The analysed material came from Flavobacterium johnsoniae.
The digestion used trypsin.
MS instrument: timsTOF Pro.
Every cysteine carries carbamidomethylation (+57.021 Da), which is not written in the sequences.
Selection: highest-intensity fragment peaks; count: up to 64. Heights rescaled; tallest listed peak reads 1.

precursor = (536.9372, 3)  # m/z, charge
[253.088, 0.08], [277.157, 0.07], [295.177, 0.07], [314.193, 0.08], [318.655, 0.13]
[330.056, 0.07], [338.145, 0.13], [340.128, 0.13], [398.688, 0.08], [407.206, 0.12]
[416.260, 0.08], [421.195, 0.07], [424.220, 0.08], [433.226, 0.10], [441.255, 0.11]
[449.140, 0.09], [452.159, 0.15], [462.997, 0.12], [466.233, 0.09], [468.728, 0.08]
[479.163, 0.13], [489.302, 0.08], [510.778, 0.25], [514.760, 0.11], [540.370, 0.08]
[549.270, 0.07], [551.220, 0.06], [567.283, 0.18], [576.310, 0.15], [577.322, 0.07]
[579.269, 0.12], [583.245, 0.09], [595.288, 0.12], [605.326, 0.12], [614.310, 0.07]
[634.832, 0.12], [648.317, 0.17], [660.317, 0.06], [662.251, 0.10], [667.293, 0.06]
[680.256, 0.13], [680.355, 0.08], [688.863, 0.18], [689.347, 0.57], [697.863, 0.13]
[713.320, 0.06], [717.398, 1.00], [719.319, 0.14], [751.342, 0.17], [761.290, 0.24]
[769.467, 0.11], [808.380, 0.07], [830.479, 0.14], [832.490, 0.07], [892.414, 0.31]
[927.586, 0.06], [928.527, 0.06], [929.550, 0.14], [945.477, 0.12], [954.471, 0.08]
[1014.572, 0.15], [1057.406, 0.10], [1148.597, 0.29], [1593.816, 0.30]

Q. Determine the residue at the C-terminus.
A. Lysine, i.e. K.

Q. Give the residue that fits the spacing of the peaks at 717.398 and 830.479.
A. Taking the difference yields 113.081, in agreement with leucine or isoleucine (L/I), residue mass 113.084.

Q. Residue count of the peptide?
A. Its length is 13 residues.

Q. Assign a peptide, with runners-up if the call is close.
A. DVQDHSPIYIFFK [firm]

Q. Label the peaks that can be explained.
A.
- 441.255: y3
- 717.398: y5
- 830.479: y6
- 1014.572: y8
- 576.310: y9++
- 697.863: y11++
- 892.414: b8
- 277.157: y2-NH3
- 424.220: y3-NH3
- 688.863: y11-H2O++
- 689.347: y11-NH3++
- 340.128: int DHS

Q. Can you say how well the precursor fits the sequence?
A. Computed m/z 536.9401, giving -5.4 ppm error.

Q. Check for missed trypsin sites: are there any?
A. No, none.